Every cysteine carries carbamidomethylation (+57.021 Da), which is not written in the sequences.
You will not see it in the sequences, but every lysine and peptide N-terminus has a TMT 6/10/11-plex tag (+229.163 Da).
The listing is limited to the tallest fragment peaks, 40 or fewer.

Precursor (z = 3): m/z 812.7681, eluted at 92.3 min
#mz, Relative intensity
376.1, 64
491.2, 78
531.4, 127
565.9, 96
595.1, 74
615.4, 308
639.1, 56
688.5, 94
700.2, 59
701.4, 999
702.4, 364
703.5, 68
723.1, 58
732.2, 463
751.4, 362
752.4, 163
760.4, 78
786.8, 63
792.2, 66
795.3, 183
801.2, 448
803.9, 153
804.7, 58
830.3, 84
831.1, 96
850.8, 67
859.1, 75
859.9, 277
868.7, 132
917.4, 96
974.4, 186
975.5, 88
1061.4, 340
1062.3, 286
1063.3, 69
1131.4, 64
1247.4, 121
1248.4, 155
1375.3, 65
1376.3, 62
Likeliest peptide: NVTSTTEVSVQSGSEPLDK 0.99
Mods: only the fixed ones
Elemental formula: C97[13C]8H176N24[15N]2O39
Calculated mass: 2435.2797 Da
Intensity explained: 72%
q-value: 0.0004
Species: Mus musculus
Precursor neutral mass: 2435.282 Da
Residues whose order the peaks leave open: N1-V10, Q11-S12, P16-L17
Labelled peaks: y_1 376.1; y_2 491.2; y_8 2+ or b_8 2+ 531.4; b_9-H2O 2+ 565.9; y_9 2+ 595.1; b_10-H2O 2+ 615.4; y_11 2+ or b_11 2+ 688.5; y_4 701.4; y_4 isotope 702.4; b_5 or b_12 2+ 732.2; b_13-H2O 2+ 751.4; b_13 2+ 760.4; b_14-H2O 2+ or b_14-NH3 2+ 795.3; b_14 2+ 803.9; y_5 830.3; b_15-H2O 2+ or b_15-NH3 2+ 859.9; b_15 2+ 868.7; y_6 917.4; y_7 974.4; y_7 isotope 975.5; y_8 or b_8 1061.4; b_9-NH3 1131.4; b_10 1247.4

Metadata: The study's record names Homo sapiens and Mus musculus. Proteins were digested with trypsin. Fragmentation used: CID. The fragment scans are low resolution (about ±0.5 m/z).